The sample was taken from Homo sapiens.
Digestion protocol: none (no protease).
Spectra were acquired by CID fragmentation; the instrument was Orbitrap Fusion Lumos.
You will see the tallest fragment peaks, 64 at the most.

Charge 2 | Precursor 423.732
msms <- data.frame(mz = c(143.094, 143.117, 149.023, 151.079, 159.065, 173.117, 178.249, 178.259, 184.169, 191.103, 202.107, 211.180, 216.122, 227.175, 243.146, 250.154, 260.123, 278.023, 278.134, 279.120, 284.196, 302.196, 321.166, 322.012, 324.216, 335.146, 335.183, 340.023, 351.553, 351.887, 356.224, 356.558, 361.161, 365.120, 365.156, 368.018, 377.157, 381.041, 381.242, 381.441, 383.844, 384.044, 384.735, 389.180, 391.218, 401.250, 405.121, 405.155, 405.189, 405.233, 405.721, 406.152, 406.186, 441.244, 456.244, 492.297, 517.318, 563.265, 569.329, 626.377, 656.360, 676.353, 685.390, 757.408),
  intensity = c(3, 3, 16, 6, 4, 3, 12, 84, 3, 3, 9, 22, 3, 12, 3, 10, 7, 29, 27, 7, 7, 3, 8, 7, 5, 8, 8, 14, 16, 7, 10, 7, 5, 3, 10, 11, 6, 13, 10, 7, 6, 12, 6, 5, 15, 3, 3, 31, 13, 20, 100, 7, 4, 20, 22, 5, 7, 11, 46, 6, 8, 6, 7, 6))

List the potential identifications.
GIIGDISTA (very strong)

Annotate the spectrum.
143.117 a2 | 191.103 y2 | 260.123 y3-18 | 278.134 y3 | 284.196 b3 | 391.218 y4 | 456.244 b5 | 563.265 y6 | 569.329 b6 | 656.360 b7 | 676.353 y7 | 757.408 b8

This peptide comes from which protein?
Dynamin-3 (DNM3, Q9UQ16), residues 740 to 748.

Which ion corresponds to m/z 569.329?
The peak at m/z 569.329 comes from b6, that is, the first 6 residues (GIIGDI), charge 1+.